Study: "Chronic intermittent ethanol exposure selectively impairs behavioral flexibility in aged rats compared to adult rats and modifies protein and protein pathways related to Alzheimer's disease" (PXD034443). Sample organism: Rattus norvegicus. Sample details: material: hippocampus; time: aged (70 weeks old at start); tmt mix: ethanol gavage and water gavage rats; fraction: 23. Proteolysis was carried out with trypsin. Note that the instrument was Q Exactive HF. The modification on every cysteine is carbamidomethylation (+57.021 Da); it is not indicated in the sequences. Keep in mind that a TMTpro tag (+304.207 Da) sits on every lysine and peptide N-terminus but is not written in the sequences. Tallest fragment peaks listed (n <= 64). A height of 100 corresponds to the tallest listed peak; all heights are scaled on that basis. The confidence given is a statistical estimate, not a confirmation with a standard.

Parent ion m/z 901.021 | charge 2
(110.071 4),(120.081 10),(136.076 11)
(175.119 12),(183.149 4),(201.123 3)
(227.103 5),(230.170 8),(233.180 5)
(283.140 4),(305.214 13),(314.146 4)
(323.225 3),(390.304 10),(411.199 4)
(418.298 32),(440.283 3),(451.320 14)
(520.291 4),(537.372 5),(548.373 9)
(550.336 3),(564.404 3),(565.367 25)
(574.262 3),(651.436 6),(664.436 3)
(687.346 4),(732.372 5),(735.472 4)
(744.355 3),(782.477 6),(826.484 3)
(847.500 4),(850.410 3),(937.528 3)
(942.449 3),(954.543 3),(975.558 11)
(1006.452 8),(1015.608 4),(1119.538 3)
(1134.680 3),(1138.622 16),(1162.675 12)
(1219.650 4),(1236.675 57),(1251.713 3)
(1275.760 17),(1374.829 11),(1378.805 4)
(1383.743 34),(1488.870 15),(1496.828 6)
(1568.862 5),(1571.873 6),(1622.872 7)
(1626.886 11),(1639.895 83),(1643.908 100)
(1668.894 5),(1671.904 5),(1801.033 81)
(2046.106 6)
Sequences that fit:
  LFPGQQYLYVLR	almost certain
Monoisotopic mass: 1800.0259 Da
Source protein: Ceruloplasmin (Cp, P13635)
Organism: Rattus norvegicus
Measured neutral mass: 1800.027 Da
Labelled peaks:
(110.071 4) n/a,(120.081 10) imm. F,(136.076 11) imm. Y
(175.119 12) y1,(183.149 4) n/a,(201.123 3) n/a
(227.103 5) n/a,(230.170 8) n/a,(233.180 5) n/a
(283.140 4) int(PGQ),(305.214 13) intact tag,(314.146 4) int(GQQ)
(323.225 3) n/a,(390.304 10) a1,(411.199 4) int(PGQQ)
(418.298 32) b1,(440.283 3) n/a,(451.320 14) n/a
(520.291 4) n/a,(537.372 5) a2,(548.373 9) n/a
(550.336 3) y4,(564.404 3) n/a,(565.367 25) b2
(574.262 3) int(PGQQY),(651.436 6) n/a,(664.436 3) n/a
(687.346 4) int(PGQQYL),(732.372 5) n/a,(735.472 4) n/a
(744.355 3) n/a,(782.477 6) n/a,(826.484 3) y6
(847.500 4) b5,(850.410 3) n/a,(937.528 3) n/a
(942.449 3) n/a,(954.543 3) y7,(975.558 11) b6
(1006.452 8) n/a,(1015.608 4) n/a,(1119.538 3) n/a
(1134.680 3) n/a,(1138.622 16) b7,(1162.675 12) n/a
(1219.650 4) y10-17,(1236.675 57) y10,(1251.713 3) b8
(1275.760 17) n/a,(1374.829 11) n/a,(1378.805 4) n/a
(1383.743 34) y11,(1488.870 15) n/a,(1496.828 6) n/a
(1568.862 5) n/a,(1571.873 6) n/a,(1622.872 7) n/a
(1626.886 11) n/a,(1639.895 83) n/a,(1643.908 100) n/a
(1668.894 5) n/a,(1671.904 5) n/a,(1801.033 81) prec
(2046.106 6) n/a